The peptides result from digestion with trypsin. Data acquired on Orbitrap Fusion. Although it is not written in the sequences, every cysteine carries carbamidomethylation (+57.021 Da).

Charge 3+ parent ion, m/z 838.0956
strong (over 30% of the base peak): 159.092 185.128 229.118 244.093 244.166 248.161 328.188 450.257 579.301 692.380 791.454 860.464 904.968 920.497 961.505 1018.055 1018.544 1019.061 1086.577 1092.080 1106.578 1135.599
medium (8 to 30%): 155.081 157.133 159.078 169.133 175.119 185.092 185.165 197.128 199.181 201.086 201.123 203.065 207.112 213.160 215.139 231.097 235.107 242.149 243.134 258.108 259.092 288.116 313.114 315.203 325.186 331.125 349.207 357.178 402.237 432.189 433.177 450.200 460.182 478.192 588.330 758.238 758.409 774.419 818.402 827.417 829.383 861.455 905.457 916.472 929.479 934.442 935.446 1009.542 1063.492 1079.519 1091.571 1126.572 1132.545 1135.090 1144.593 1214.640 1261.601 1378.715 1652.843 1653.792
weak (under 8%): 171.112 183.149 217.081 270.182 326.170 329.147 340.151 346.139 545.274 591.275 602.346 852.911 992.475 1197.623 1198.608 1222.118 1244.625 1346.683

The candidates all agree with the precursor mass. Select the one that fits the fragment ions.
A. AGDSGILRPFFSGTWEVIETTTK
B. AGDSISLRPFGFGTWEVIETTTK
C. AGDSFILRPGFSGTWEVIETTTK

Choose C, AGDSFILRPGFSGTWEVIETTTK. Matched ions (b and y): 12 for A, 12 for B and 19 for C.

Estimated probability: 99%
Assignments: 248.161 y2, 349.207 y3, 450.257 y4, 579.301 y5, 692.380 y6, 791.454 y7, 920.497 y8, 1106.578 y9, 1652.843 y15, 904.968 y16^2+, 961.505 y17^2+, 1018.055 y18^2+, 1091.571 y19^2+, 1135.090 y20^2+, 244.093 b3, 331.125 b4, 478.192 b5, 591.275 b6, 860.464 b8, 774.419 y7-NH3, 545.274 y9-NH3^2+, 818.402 y15-NH3^2+, 1009.542 y18-NH3^2+, 1126.572 y20-NH3^2+, 313.114 b4-H2O, 460.182 b5-H2O, 1144.593 b11-NH3, 852.911 b16-NH3^2+, 450.200 a5, 155.081 int PG, 159.078 int GT, 185.165 int VI-CO, 201.123 int EV-CO, 203.065 int DS, 207.112 int SF-CO, 213.160 int VI, 215.139 int IE-CO, 229.118 int EV, 231.097 int ET, 235.107 int SF, 243.134 int IE, 432.189 int SGTW, 159.092 immonium W, 1092.080 y19^2+ iso1, 1135.599 y20^2+ iso1